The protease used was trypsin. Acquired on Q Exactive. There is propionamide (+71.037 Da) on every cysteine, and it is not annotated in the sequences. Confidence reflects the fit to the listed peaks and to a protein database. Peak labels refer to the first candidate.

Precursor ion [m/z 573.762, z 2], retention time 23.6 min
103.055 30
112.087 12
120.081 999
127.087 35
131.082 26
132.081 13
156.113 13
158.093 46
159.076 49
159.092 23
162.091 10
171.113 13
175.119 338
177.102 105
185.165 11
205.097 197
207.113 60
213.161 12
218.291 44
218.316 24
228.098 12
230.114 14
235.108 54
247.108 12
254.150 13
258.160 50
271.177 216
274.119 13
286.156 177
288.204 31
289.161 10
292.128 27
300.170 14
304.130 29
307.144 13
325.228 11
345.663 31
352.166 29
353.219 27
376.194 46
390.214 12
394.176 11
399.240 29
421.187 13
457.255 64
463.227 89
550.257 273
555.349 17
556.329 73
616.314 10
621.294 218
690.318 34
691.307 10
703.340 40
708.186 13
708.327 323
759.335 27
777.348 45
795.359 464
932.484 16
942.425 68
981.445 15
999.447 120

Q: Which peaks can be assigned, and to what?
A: 175.12 -> y1 +R, 289.16 -> y3 +GG, 376.19 -> y4 +S, 463.23 -> y5 +S, 550.26 -> y6 +S, 621.29 -> y7 +A, 708.33 -> y8 +S, 795.36 -> y9 +S, 942.43 -> y10 +F, 999.45 -> y11 +G, 205.10 -> b2 +FG, 352.17 -> b3 +F, 158.09 -> y1-NH3, 690.32 -> y8-H2O, 691.31 -> y8-NH3, 345.66 -> y8-H2O 2+, 777.35 -> y9-H2O, 981.45 -> y11-H2O, 421.19 -> b4-H2O, 177.10 -> a2, 131.08 -> int SA-CO, 159.08 -> int SA, 207.11 -> int FS-CO, 235.11 -> int FS, 274.12 -> int GFS-H2O, 292.13 -> int GFS, 112.09 -> immonium R-NH3, 120.08 -> immonium F

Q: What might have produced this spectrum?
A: FGFSSASSSGGR (prob. 0.99)

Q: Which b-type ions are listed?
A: b2 and b3.